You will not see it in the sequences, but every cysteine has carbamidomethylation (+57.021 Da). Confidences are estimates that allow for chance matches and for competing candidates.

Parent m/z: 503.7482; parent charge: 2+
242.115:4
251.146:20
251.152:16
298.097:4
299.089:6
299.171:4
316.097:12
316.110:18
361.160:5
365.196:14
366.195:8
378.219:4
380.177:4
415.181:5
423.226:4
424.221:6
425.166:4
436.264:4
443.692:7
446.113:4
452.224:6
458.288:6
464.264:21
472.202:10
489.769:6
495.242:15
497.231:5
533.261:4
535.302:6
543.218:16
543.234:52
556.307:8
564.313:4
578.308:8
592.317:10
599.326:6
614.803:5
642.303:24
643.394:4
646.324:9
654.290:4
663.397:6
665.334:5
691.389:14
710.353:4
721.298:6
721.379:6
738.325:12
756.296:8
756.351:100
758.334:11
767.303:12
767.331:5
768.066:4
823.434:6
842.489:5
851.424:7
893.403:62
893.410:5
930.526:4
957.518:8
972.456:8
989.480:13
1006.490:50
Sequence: IHNVAGVCH
Estimated confidence: 99%
Modified residues: only the fixed ones
Elemental formula: C42H67N15O12S
Precursor error: +0.4 ppm
Specificity: one end was not made by the enzyme
Residues whose order the peaks leave open: none
Assigned peaks: b2 = 251.152 | y2-H2O = 298.097 | y2 = 316.110 | b3 = 365.196 | y3 = 415.181 | b4 = 464.264 | y4 = 472.202 | p-NH3++ = 495.242 | b5 = 535.302 | y5 = 543.234 | b6 = 592.317 | y6 = 642.303 | a7 = 663.397 | b7 = 691.389 | y7 = 756.351 | a8 = 823.434 | b8 = 851.424 | y8 = 893.403 | p = 1006.490

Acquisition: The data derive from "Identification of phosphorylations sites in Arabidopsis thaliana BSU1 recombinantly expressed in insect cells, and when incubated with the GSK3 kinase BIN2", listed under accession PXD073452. Sample species: Arabidopsis thaliana. Protease: chymotrypsin.